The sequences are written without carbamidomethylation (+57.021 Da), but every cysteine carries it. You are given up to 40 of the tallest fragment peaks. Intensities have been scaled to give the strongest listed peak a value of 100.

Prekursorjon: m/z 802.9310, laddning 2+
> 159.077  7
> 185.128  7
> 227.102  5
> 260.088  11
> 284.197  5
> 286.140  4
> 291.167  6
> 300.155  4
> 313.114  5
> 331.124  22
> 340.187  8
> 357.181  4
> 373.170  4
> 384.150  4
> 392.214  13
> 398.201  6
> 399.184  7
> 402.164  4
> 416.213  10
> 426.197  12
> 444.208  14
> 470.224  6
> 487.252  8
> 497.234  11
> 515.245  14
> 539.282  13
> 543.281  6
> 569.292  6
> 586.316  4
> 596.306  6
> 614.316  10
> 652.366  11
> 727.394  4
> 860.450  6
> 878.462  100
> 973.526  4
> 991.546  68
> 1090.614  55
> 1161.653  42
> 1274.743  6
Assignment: ASGDLAVLPELFTSGK
Confidence: confident, 99%
Other possibilities: none in contention
Mods: none
Calculated mass: 1603.8457 Da
Precursor mass error: +1.1 ppm
Explained intensity: 92%
Backbone bonds with an ion: 10 of 15
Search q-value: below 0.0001
Source protein: Protein BCP1 (SMACR_04793, A0A8S9A6D5)
Residues: 110-125
Annotated peaks: b2 = 159.077; internal-LA = 185.128; internal-PE = 227.102; internal-SGD = 260.088; internal-LAV = 284.197; internal-GDL = 286.140; y3 = 291.167; internal-DLA = 300.155; b4-H2O = 313.114; b4 = 331.124; internal-LPE = 340.187; internal-SGDL = 373.170; y4 = 392.214; a5 = 416.213; b5-H2O = 426.197; b5 = 444.208; a6 = 487.252; b6-H2O = 497.234; b6 = 515.245; y5 = 539.282; a7 = 586.316; b7-H2O = 596.306; b7 = 614.316; y6 = 652.366; b8 = 727.394; y8-H2O = 860.450; y8 = 878.462; y9-H2O = 973.526; y9 = 991.546; y10 = 1090.614; y11 = 1161.653; y12 = 1274.743

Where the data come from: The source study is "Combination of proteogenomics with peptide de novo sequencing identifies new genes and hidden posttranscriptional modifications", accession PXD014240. The analysed material came from Sordaria macrospora. The sample: strain: R19027 (wild type); genotype: wild type; genome: PRJNA391581; material: mycelium; time: 7 days; medium: BMM liquid medium; method: trypsin digestion, pH 8. Digestion: trypsin.